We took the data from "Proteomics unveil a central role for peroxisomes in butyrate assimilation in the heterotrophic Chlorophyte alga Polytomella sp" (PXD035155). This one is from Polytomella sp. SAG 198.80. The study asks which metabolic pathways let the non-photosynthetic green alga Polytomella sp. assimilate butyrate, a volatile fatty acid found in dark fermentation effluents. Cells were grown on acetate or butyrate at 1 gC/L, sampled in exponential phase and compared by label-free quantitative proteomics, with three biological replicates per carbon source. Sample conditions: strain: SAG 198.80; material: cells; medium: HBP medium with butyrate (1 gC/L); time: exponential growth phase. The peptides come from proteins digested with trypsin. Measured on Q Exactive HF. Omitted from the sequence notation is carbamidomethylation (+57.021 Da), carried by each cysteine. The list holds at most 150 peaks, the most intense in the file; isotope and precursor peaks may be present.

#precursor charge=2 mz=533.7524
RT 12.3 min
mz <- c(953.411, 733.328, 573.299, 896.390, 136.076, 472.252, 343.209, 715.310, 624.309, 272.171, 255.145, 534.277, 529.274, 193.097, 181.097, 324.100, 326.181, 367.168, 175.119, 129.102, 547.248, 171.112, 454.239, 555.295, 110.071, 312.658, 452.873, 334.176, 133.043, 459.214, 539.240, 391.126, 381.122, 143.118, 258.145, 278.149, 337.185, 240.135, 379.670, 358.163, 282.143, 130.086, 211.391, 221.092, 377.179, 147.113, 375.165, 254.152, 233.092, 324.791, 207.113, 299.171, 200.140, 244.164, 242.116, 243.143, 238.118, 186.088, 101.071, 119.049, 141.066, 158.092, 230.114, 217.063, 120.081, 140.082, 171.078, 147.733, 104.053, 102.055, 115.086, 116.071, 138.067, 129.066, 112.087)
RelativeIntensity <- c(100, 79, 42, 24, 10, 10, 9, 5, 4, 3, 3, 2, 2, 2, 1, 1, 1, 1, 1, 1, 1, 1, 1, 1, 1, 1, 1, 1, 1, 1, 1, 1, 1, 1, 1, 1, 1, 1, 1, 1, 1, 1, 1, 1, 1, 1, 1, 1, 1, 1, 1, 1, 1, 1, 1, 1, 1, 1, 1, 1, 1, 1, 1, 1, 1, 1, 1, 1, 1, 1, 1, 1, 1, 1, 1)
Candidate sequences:
1) LGYCTEAPR 99%
PTMs: only the fixed ones
Chemical formula: C45H71N13O15S
Precursor error: -1.0 ppm
Cleavages seen: 8 of 8
Measured neutral mass: 1065.490 Da
Stretches of unproven order: none
Fragment ions: {"175.12": "y1", "272.17": "y2", "343.21": "y3", "472.25": "y4", "573.30": "y5", "733.33": "y6", "367.17": "y6^2+", "896.39": "y7", "953.41": "y8", "171.11": "b2", "334.18": "b3", "158.09": "y1-NH3", "255.15": "y2-NH3", "326.18": "y3-NH3", "454.24": "y4-H2O", "278.15": "y5-H2O^2+", "358.16": "y6-H2O^2+", "143.12": "a2", "193.10": "int GY-CO", "221.09": "int GY", "324.10": "int YC", "381.12": "int GYC", "391.13": "int CTE", "102.06": "imm E", "112.09": "imm R-NH3", "133.04": "imm C(cam)", "136.08": "imm Y"}